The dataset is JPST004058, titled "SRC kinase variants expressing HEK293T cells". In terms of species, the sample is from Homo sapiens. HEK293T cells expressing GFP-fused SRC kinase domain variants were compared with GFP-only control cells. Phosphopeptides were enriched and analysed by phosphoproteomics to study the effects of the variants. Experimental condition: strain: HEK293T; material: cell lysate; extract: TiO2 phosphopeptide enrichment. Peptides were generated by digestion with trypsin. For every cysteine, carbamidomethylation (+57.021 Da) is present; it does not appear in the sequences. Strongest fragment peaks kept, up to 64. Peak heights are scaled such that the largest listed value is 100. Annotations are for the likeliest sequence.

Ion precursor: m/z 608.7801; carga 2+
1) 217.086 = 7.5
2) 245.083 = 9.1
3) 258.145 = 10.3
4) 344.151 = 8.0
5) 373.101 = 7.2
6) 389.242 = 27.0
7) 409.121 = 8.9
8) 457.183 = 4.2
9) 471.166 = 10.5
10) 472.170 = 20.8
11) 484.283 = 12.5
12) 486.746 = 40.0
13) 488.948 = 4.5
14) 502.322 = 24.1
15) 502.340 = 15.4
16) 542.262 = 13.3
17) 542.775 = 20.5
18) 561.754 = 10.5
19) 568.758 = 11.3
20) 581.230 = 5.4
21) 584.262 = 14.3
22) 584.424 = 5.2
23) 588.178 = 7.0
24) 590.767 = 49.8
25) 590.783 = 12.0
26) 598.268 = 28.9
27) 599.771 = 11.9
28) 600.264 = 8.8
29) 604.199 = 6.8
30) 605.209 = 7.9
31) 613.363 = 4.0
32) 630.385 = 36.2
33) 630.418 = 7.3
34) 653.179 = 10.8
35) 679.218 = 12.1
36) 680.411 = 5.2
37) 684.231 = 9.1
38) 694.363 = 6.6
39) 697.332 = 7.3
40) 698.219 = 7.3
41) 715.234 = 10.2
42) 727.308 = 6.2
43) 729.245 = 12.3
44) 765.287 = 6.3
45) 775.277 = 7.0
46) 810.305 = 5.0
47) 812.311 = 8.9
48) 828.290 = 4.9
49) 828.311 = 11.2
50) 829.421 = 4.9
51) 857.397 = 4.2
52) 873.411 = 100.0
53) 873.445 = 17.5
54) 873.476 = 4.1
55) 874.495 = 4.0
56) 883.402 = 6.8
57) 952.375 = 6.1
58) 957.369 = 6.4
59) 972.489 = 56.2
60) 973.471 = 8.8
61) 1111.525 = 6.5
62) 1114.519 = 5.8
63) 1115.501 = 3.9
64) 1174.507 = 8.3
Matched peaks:
mz,ion
389.242,y3 +LEK
502.322,y4 +I
630.385,y5 +Q
873.411,y6 +Y[+79.9663]
972.489,y7 +V
486.746,y7²⁺
344.151,b3 +DEV
715.234,b5 +Y[+79.9663]Q
828.311,b6 +I
258.145,y2-H2O
613.363,y5-NH3
542.262,y8-H2O²⁺
698.219,b5-NH3
810.305,b6-H2O
217.086,a2
599.771,prec-H2O²⁺
600.264,prec-NH3²⁺
471.166,int(VY[+79.9663]Q)
598.268,int(Y[+79.9663]QIL)
Peptide call: DEVY[+79.9663]QILEK
Confidence: near certain, 99%
Mass error: +2.6 ppm; Matched intensity: 50%; Bond coverage: 5 of 8; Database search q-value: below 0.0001; Species: Homo sapiens; Precursor neutral mass: 1215.546 Da